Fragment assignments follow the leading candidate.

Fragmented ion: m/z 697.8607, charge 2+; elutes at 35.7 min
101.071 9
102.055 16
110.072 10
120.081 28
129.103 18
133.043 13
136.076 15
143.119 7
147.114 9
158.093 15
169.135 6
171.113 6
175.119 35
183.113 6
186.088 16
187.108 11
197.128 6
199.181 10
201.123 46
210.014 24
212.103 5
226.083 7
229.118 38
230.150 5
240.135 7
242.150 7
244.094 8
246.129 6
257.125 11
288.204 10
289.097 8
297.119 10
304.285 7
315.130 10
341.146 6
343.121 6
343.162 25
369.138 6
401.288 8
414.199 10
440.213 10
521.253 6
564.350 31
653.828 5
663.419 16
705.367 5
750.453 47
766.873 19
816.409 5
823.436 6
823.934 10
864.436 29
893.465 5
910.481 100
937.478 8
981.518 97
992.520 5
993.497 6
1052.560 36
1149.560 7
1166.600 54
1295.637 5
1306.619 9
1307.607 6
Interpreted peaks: 175.119 -> y1 +R | 288.204 -> y2 +L | 401.288 -> y3 +L | 564.350 -> y4 +Y | 663.419 -> y5 +V | 750.453 -> y6 +S | 910.481 -> y7 +C[+57.0215] | 981.518 -> y8 +A | 1052.560 -> y9 +A | 1166.600 -> y10 +N | 1295.637 -> y11 +E | 229.118 -> b2 +VE | 343.162 -> b3 +N | 414.199 -> b4 +A | 158.093 -> y1-NH3 | 201.123 -> a2 | 186.088 -> internal NA | 187.108 -> internal SV | 226.083 -> internal EN-H2O | 244.094 -> internal EN | 257.125 -> internal NAA | 297.119 -> internal ENA-H2O | 315.130 -> internal ENA | 102.055 -> immonium E | 133.043 -> immonium C(cam) | 136.076 -> immonium Y
Peptide: VENAAC[+57.0215]SVYLLR, 99%
Formula: C60H99N17O19S; Error: +3.2 ppm; Intensity explained: 67%; Bonds covered: 11 of 11; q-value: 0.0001; From protein: Translation initiation factor eIF2B subunit gamma (TGGT1_216260, S7W0K0); Residues: 173-184; Species: Toxoplasma gondii; Observed mass: 1393.707 Da; Stretches of unproven order: none

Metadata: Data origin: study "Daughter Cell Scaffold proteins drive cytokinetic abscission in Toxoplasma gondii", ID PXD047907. Source species: Toxoplasma gondii GT1. Sample conditions: material: tachyzoites. Peptides were produced with trypsin as the protease. MS/MS acquired on Q Exactive.